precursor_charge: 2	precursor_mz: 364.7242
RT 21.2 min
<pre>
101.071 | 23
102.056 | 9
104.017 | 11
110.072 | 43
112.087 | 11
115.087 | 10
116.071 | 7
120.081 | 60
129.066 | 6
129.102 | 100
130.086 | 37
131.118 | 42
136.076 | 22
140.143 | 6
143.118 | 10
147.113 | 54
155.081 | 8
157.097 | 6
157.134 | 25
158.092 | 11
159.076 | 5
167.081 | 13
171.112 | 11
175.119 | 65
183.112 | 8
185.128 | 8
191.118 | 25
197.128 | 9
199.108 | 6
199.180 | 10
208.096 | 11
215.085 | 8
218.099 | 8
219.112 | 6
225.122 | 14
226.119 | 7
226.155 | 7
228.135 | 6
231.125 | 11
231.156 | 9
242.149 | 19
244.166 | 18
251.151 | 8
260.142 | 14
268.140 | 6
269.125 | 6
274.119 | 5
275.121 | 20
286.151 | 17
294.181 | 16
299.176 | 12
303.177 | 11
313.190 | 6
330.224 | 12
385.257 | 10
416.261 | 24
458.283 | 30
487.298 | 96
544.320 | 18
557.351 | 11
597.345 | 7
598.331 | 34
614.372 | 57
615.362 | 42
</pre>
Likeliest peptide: LAGALQR [80%] or LQALGAR [20%]
Precursor neutral mass: 727.434 Da
Peak identities for the leading candidate:
101.07	Q immonium
112.09	R-NH3 immonium
157.13	a2
158.09	y1-NH3
175.12	y1
185.13	b2
242.15	b3
286.15	y2-NH3
303.18	y2
313.19	b4
416.26	y3
487.30	y4
544.32	y5
598.33	y6-NH3
615.36	y6

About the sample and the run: Sampled organism(s): Sus scrofa domesticus. The sample: strain: primary endometrial cells; material: extracellular vesicles from cell culture medium; medium: DMEM without fetal bovine serum. Protease used: trypsin. The instrument used was Q Exactive.